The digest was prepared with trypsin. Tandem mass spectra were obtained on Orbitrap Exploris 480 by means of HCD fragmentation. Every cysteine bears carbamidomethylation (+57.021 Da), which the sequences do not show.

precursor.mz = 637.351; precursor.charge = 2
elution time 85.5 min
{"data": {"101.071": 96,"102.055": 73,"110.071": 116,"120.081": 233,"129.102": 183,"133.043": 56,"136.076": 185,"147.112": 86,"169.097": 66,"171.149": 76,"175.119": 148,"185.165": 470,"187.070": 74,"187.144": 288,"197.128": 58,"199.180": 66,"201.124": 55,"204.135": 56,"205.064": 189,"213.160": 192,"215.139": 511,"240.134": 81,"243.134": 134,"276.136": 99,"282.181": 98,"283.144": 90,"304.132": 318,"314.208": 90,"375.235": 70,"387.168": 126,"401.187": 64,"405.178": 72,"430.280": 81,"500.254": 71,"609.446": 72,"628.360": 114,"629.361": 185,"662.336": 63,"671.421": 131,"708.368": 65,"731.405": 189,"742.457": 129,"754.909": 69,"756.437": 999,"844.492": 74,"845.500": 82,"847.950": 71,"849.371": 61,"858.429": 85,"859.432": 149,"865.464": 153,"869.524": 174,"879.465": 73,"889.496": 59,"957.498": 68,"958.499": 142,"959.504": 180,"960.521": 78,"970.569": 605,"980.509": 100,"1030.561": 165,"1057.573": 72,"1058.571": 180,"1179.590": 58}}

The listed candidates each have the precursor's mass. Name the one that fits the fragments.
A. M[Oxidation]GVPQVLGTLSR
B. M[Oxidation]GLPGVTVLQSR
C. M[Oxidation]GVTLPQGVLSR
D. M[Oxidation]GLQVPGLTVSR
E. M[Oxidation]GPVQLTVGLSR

Choice C (M[Oxidation]GVTLPQGVLSR). Matched b and y fragment ions: 6 for A, 2 for B, 8 for C, 2 for D and 4 for E.

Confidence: very high, 99%
Assignments:
- Q immonium, 101.071
- y1, 175.119
- b2, 205.064
- b3-CH4SO, 240.134
- a3, 276.136
- b3, 304.132
- VTL internal, 314.208
- y3, 375.235
- b4-H2O, 387.168
- b4, 405.178
- b5-H2O, 500.254
- y7, 756.437
- y8, 869.524
- y9, 970.569